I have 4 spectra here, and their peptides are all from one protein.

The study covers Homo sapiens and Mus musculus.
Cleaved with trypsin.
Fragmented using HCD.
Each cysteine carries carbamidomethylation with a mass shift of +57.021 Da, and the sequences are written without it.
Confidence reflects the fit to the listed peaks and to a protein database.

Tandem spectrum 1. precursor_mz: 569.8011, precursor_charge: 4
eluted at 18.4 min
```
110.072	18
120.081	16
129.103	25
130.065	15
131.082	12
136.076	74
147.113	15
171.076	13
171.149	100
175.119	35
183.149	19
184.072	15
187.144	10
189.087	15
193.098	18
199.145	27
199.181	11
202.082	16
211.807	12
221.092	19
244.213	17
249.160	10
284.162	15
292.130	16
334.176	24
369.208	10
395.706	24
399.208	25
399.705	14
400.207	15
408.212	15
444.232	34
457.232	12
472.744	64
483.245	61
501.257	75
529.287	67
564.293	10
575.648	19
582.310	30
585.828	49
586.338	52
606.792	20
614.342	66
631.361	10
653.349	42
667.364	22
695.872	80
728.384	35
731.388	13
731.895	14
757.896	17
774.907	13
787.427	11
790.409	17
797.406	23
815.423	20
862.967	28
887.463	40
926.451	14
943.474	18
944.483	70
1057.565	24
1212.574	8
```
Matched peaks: 110.072 is immonium H, 136.076 is immonium Y, 175.119 is y1, 184.072 is internal NS-H2O, 193.098 is internal GY-CO, 202.082 is internal NS, 221.092 is internal GY, 292.130 is internal AGY, 334.176 is internal GYL, 395.706 is y7^2, 399.208 is b7-H2O^2, 400.207 is b3, 408.212 is b7^2, 444.232 is y8^2, 472.744 is y9^2, 483.245 is y4, 501.257 is b4, 529.287 is y10^2, 582.310 is y5, 585.828 is y11^2, 614.342 is b5, 653.349 is y6, 667.364 is y12^2, 695.872 is y13^2, 728.384 is b6, 731.388 is y14^2, 731.895 is y14^2 M+1, 774.907 is y15^2, 787.427 is a7, 790.409 is y7, 797.406 is b7-H2O, 815.423 is b7, 887.463 is y8, 926.451 is b9-NH3, 943.474 is b9, 944.483 is y9, 1057.565 is y10
Ranked matches:
1. RGWTLNSAGYLLGPHAVGNHR: 99%

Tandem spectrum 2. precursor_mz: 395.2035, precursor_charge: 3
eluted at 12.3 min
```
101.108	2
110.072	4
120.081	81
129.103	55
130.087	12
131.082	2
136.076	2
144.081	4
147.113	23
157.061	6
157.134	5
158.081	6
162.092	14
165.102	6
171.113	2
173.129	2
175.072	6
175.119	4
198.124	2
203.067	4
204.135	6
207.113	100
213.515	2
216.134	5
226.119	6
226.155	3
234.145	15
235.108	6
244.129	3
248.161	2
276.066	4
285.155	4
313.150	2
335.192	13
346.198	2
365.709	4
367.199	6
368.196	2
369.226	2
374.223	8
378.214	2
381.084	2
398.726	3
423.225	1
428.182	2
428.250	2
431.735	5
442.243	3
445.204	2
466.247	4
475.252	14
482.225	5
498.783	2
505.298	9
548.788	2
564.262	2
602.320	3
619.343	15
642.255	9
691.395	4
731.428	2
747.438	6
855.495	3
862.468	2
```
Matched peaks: 101.108 is immonium K, 120.081 is immonium F, 129.103 is y1-H2O, 130.087 is y1-NH3, 147.113 is y1, 171.113 is internal GL, 175.072 is internal SD-CO, 203.067 is internal SD, 207.113 is a2, 216.134 is y2-H2O, 234.145 is y2, 235.108 is b2, 244.129 is internal DK, 285.155 is internal NGL, 335.192 is y3, 365.709 is y7-NH3^2, 374.223 is y7^2, 423.225 is y8-NH3^2, 431.735 is y8^2, 445.204 is internal SDKN, 466.247 is y9-H2O^2, 475.252 is y9^2, 505.298 is y5, 548.788 is y10^2, 602.320 is y6-NH3, 619.343 is y6, 747.438 is y7, 862.468 is y8
Ranked matches:
1. SFSDKNGLTSK: 99%

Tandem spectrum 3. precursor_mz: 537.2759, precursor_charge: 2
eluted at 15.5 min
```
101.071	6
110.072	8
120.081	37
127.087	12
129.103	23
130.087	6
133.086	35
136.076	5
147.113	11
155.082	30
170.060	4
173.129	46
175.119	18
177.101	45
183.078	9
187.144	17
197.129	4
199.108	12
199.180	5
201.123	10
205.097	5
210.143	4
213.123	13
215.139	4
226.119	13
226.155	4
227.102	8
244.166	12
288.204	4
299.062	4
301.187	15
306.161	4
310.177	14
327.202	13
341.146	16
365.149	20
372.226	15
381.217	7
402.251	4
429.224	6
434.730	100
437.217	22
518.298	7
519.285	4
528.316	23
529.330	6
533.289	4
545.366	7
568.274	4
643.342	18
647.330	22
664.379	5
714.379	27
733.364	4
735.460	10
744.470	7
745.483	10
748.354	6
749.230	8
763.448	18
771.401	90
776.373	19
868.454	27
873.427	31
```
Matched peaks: 173.129 is a2, 175.119 is y1, 201.123 is b2, 306.161 is y2, 437.217 is y7^2, 533.289 is y4, 647.330 is y5, 776.373 is y6, 873.427 is y7
Ranked matches:
1. SIPENNIMR: 95%
Likely interfering peptide: GFPGADGVAGPK (2+), giving 147.113 is y1, 205.097 is b2, 244.166 is y2, 301.187 is y3, 372.226 is y4, 528.316 is y6, 643.342 is y7, 714.379 is y8, 771.401 is y9, 868.454 is y10

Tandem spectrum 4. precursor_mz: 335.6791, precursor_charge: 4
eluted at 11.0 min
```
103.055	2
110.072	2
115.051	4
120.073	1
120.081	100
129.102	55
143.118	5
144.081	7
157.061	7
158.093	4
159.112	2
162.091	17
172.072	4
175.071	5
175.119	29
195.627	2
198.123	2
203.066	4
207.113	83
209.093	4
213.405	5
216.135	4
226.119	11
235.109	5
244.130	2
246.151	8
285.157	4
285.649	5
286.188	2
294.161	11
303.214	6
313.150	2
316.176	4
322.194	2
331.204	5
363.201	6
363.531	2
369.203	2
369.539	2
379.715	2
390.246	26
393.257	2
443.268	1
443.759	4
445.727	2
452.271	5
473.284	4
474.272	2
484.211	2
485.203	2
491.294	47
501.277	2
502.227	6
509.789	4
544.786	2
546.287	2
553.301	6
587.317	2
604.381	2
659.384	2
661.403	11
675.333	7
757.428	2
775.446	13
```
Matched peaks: 120.081 is immonium F, 158.093 is y1-NH3, 172.072 is internal NG, 175.071 is internal SD-CO, 175.119 is y1, 195.627 is y3^2, 198.123 is internal SK-H2O, 203.066 is internal SD, 207.113 is a2, 216.135 is internal SK, 235.109 is b2, 244.130 is internal DK, 246.151 is y4^2, 285.157 is internal NGL, 286.188 is y2-NH3, 303.214 is y2, 322.194 is y6-H2O^2, 331.204 is y6^2, 369.203 is y10^3, 369.539 is y10^3 M+1, 379.715 is y7-NH3^2, 390.246 is y3, 443.268 is y8-H2O^2, 443.759 is y8-NH3^2, 452.271 is y8^2, 473.284 is y4-H2O, 474.272 is y4-NH3, 491.294 is y4, 501.277 is y9-NH3^2, 509.789 is y9^2, 544.786 is y10-NH3^2, 553.301 is y10^2, 604.381 is y5, 661.403 is y6, 757.428 is y7-H2O, 775.446 is y7
Ranked matches:
1. SFSDKNGLTSKR: 99%

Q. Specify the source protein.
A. Galanin peptides (GAL, P22466, Homo sapiens).

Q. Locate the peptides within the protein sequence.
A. RGWTLNSAGYLLGPHAVGNHR (32-52), SFSDKNGLTSK (53-63), SFSDKNGLTSKR (53-64), SIPENNIMR (80-88).

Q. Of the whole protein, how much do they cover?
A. Residues covered: 42; residues in the protein: 123; coverage: 34%.